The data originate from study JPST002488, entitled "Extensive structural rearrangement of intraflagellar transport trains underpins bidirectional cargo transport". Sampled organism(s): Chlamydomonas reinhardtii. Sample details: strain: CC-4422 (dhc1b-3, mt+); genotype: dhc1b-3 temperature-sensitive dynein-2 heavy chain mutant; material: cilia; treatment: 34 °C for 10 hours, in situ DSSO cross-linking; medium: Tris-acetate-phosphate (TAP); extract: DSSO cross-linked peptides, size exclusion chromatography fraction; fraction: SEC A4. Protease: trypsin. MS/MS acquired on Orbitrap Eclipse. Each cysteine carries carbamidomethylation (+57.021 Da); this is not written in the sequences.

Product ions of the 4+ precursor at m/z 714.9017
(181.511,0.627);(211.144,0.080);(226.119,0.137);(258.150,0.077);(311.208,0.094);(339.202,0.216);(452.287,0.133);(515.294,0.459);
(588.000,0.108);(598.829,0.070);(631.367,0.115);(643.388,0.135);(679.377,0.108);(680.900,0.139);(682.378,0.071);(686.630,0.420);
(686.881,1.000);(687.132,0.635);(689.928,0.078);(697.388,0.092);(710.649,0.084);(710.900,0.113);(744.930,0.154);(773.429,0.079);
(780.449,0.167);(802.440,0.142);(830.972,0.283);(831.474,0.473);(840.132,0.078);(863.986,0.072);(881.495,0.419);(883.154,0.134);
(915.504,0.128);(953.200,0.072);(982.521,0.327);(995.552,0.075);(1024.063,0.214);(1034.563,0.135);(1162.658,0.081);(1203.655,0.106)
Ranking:
1. IPGAISGTLGDLTTAQVVKDYIKPATAR 99%
PTMs: none; Calculated monoisotopic mass: 2855.5757 Da; Precursor mass error: +0.7 ppm; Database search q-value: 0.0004; Protein match: Uncharacterized protein (CHLRE_01g051750v5, A0A2K3E840)
Peaks accounted for:
  211.14 b2
  226.12 internal PGA
  258.15 y5²⁺
  311.21 a4
  339.20 b4
  452.29 b5
  515.29 y5
  588.00 y16³⁺
  631.37 y11²⁺
  643.39 y6
  679.38 b8-H2O
  680.90 y12²⁺
  686.63 y27⁴⁺
  686.88 y27⁴⁺ isotope
  687.13 y27⁴⁺ 2nd isotope
  697.39 b8
  710.65 p-NH3⁴⁺
  710.90 p-NH3⁴⁺ isotope
  744.93 y13²⁺
  773.43 y22³⁺
  780.45 y14²⁺
  802.44 y23³⁺
  830.97 y15²⁺
  831.47 y15²⁺ isotope
  840.13 y24³⁺
  881.50 y16²⁺
  982.52 b11
  995.55 y18²⁺
  1024.06 y19²⁺
  1034.56 y9
  1162.66 y10